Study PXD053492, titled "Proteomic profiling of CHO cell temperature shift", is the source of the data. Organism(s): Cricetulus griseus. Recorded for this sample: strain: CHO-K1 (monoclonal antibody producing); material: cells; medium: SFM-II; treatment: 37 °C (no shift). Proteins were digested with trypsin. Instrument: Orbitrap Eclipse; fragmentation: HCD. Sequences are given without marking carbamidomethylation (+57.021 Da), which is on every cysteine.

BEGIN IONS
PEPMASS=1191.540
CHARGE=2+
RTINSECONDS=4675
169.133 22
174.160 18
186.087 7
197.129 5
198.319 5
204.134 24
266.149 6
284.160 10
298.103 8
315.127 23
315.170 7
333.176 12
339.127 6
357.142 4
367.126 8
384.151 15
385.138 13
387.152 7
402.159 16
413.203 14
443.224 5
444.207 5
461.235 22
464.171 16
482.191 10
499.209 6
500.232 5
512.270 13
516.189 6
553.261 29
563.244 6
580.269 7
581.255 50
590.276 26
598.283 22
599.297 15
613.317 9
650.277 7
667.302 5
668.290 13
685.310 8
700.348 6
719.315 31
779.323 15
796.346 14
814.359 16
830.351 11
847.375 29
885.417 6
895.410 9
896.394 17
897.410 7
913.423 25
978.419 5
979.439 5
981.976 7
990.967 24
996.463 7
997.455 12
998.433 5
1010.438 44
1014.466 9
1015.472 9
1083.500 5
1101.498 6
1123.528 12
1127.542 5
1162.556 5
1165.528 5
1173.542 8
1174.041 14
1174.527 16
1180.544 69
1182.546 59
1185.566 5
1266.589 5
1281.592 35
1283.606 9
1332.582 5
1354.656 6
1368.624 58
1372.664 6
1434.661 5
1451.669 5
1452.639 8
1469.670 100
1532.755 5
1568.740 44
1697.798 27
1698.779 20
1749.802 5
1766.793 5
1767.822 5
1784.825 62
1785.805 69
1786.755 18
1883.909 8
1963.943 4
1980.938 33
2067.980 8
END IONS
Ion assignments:
m/z 204.13: y2
m/z 333.18: y3
m/z 461.24: y4
m/z 590.28: y5
m/z 719.32: y6
m/z 847.38: y7
m/z 1010.44: y8
m/z 1123.53: y9
m/z 1180.54: y10
m/z 1281.59: y11
m/z 1368.62: y12
m/z 1469.67: y13
m/z 1568.74: y14
m/z 1697.80: y15
m/z 1784.83: y16
m/z 1883.91: y17
m/z 1980.94: y18
m/z 990.97: y18++
m/z 2067.98: y19
m/z 1127.54: y21++
m/z 186.09: b2
m/z 315.13: b3
m/z 402.16: b4
m/z 499.21: b5
m/z 598.28: b6
m/z 685.31: b7
m/z 814.36: b8
m/z 913.42: b9
m/z 1014.47: b10
m/z 1101.50: b11
m/z 1372.66: b14
m/z 315.17: y3-H2O
m/z 443.22: y4-H2O
m/z 444.21: y4-NH3
m/z 830.35: y7-NH3
m/z 1162.56: y10-H2O
m/z 1451.67: y13-H2O
m/z 1452.64: y13-NH3
m/z 1766.79: y16-H2O
m/z 1767.82: y16-NH3
m/z 1963.94: y18-NH3
m/z 981.98: y18-H2O++
m/z 298.10: b3-NH3
m/z 384.15: b4-H2O
m/z 385.14: b4-NH3
m/z 482.19: b5-NH3
m/z 580.27: b6-H2O
m/z 581.26: b6-NH3
m/z 667.30: b7-H2O
m/z 668.29: b7-NH3
m/z 796.35: b8-H2O
m/z 895.41: b9-H2O
m/z 896.39: b9-NH3
m/z 996.46: b10-H2O
m/z 997.46: b10-NH3
m/z 1083.50: b11-H2O
m/z 1354.66: b14-H2O
m/z 1182.55: parent-H2O++
m/z 169.13: internal-PV-CO
m/z 197.13: internal-PV
m/z 266.15: internal-SPV-H2O
m/z 284.16: internal-SPV
m/z 387.15: internal-QEE
m/z 413.20: internal-ESPV
m/z 512.27: internal-PVSEV
m/z 516.19: internal-EEQE
m/z 613.32: internal-PVSEVT
m/z 1015.47: b10 isotope
Putative peptide: QGESPVSEVTSTGLYQEEQEGK
ID confidence: fairly confident
Modifications: none
Chemical formula: C99H156N26O42
Calculated mass: 2381.0870 Da
Explained intensity: 78%
Observed mass: 2381.065 Da
Order taken from the database: G21-K22